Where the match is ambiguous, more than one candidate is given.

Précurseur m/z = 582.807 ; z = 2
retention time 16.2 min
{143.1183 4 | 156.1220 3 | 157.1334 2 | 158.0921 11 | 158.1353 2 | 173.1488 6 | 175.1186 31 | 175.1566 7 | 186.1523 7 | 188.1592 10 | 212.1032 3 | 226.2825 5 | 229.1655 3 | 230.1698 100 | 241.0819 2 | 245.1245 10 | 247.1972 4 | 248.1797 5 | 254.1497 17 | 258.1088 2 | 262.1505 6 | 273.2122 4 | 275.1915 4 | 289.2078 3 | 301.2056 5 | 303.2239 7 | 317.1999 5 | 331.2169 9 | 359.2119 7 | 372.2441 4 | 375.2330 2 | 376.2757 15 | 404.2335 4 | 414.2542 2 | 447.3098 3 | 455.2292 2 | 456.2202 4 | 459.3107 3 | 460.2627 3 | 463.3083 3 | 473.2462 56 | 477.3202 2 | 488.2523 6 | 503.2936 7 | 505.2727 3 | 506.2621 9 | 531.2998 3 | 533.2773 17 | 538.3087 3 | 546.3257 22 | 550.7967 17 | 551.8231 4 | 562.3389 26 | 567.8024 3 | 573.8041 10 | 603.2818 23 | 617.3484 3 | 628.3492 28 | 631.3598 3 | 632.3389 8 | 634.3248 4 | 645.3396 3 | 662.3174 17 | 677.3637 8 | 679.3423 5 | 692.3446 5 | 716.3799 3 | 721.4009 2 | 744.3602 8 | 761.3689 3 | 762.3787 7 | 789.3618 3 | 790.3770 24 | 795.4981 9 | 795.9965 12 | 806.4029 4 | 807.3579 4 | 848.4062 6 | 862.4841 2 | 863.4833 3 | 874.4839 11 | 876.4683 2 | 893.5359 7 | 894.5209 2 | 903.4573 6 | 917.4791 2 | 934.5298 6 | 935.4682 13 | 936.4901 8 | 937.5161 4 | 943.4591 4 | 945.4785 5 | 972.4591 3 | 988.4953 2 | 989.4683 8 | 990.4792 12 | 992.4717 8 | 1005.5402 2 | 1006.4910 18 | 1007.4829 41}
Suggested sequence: [+229.1629]-SSEEQLSR (prob. 99%)
Mods: a TMT 6/10/11-plex tag on the N-terminus
Elemental formula: C44[13C]4H82N13[15N]O19
Theoretical neutral mass: 1163.5985 Da
Share of listed intensity explained: 35%
Backbone bonds with an ion: 7 of 7
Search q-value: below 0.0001
From protein: UV-stimulated scaffold protein A (UVSSA, Q2YD98)
Organism: Homo sapiens
Peak identities: 230.1698 (cleaved tag), 175.1186 (y1), 790.3770 (b5), 662.3174 (b4), 533.2773 (b3), 990.4792 (b7), 158.0921 (y1-NH3), 573.8041 (precursor-H2O^2), 245.1245 (y2-NH3), 632.3389 (y5), 744.3602 (y6-NH3), 503.2936 (y4), 762.3787 (a5), 262.1505 (y2), 903.4573 (b6), 848.4062 (y7), 317.1999 (b1), 404.2335 (b2), 634.3248 (a4), 289.2078 (a1), 505.2727 (a3), 761.3689 (y6), 375.2330 (y3)

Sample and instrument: The sample is from Homo sapiens. Recorded for this sample: strain: SaOS-2; material: osteosarcoma cells; tmt mix: MST4 overexpression and empty vector control, three replicates each. Peptides were produced with trypsin as the protease. Instrument = Orbitrap Fusion; fragmentation = HCD.